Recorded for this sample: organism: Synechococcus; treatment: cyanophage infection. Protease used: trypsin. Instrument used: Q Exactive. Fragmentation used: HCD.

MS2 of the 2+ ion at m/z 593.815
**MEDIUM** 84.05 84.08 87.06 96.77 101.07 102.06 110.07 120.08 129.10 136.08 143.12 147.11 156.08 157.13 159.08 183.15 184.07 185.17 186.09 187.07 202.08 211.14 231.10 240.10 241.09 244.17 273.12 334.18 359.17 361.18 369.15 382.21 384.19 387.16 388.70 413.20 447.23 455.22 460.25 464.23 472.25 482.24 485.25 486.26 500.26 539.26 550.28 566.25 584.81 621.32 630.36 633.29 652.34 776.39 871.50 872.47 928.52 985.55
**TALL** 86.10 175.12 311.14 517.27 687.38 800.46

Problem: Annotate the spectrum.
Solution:
175.12 → y1 +R
361.18 → y3 +AD
460.25 → y4 +V
517.27 → y5 +G
630.36 → y6 +I
687.38 → y7 +G
800.46 → y8 +L
871.50 → y9 +A
928.52 → y10 +G
202.08 → b3 +GGS
387.16 → b6 +GGA
273.12 → y2-NH3
184.07 → b3-H2O
241.09 → b4-H2O
369.15 → b6-H2O
482.24 → b7-H2O
539.26 → b8-H2O
652.34 → b9-H2O
87.06 → a2
359.17 → a6
584.81 → prec-H2O++
159.08 → AD-CO internal
186.09 → GGA internal
187.07 → AD internal
86.10 → imm L/I

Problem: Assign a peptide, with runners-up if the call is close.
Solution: GGSGGALGIGVADR
Confidence: 99%
Next best: none

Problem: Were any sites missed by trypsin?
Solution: Missed sites: 0.

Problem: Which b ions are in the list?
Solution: b3 and b6.

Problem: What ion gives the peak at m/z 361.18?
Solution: m/z 361.18 is identified as y3, representing the last 3 residues (ADR), charge 1+.

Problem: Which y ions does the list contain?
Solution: y1, y3, y4, y5, y6, y7, y8, y9 and y10.